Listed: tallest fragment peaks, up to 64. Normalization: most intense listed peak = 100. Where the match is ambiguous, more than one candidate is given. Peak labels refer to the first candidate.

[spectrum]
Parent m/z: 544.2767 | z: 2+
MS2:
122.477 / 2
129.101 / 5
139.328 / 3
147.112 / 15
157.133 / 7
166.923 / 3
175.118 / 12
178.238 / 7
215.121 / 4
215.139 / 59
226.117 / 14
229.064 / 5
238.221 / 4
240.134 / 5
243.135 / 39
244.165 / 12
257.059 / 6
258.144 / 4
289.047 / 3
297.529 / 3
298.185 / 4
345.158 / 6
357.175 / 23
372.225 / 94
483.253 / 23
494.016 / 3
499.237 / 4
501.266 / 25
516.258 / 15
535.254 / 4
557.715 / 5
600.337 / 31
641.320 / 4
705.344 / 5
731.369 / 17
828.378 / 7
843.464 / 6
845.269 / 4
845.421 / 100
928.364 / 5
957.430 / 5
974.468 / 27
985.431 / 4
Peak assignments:
129.101: y(1)-18
147.112: y(1)
215.139: a(2)
226.117: int PQ
243.135: b(2)
258.144: y(2)-17
345.158: int NMV
357.175: b(3)
372.225: y(3)
483.253: y(4)-18
501.266: y(4)
600.337: y(5)
731.369: y(6)
845.421: y(7)
957.430: y(8)-17
974.468: y(8)
Peptide matches:
#1 LENMVEPQK - 0.99
Modified residues: none; Chemical formula: C46H78N12O16S; Theoretical neutral mass: 1086.5379 Da; Precursor mass error: +0.8 ppm; Matched intensity: 77%; Bond coverage: 7 of 8; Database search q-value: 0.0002; Taxon: Trichoplusia ni; Measured neutral mass: 1086.539 Da

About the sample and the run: Organisms in this study: Spodoptera frugiperda and Trichoplusia ni. Conditions of this sample: strain: High Five; material: cells; extract: tryptic peptides, high pH reversed-phase prefractionated; method: MaxQuant Andromeda peak list, HCD FTMS. The proteins had been digested by trypsin. Note that fragments of known charge are reported as if singly charged.